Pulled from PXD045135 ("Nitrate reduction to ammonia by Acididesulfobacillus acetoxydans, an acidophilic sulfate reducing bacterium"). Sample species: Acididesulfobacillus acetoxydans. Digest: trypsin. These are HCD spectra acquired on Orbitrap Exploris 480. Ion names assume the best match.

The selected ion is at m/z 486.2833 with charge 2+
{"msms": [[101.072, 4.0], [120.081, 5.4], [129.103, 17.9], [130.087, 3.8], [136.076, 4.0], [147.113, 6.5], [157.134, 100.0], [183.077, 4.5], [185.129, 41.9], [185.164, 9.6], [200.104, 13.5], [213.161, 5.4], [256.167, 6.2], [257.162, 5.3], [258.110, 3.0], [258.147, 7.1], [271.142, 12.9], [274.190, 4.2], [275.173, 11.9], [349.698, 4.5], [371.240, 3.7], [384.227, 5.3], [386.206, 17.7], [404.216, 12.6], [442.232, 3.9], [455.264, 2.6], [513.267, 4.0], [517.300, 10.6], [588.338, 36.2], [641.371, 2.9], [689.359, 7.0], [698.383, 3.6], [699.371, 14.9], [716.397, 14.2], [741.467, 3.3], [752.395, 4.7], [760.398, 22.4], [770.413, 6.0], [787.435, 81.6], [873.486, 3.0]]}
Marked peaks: immonium Q 101.072 | y1-H2O 129.103 | y1-NH3 130.087 | y1 147.113 | a2 157.134 | b2 185.129 | int(AQ) 200.104 | b3 256.167 | y2-H2O 257.162 | int(EQ) 258.110 | y2-NH3 258.147 | int(AQA) 271.142 | y2 275.173 | y6-H2O(2+) 349.698 | b4 384.227 | y3-H2O 386.206 | y3 404.216 | int(QAIE) 442.232 | b5 455.264 | y4 517.300 | y5 588.338 | y6-H2O 698.383 | y6-NH3 699.371 | y6 716.397 | y7-NH3 770.413 | y7 787.435
Proposed sequence: AIAQAIEQK 99%
Formula: C42H74N12O14 | Precursor mass error: +7.5 ppm | Share of listed intensity explained: 84% | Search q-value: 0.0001 | Source protein: Pterin binding enzyme (DEACI_0769, A0A8S0Y358) | Protein's organism: Acididesulfobacillus acetoxydans | Observed mass: 970.552 Da | Order not shown by the fragments: A1-I2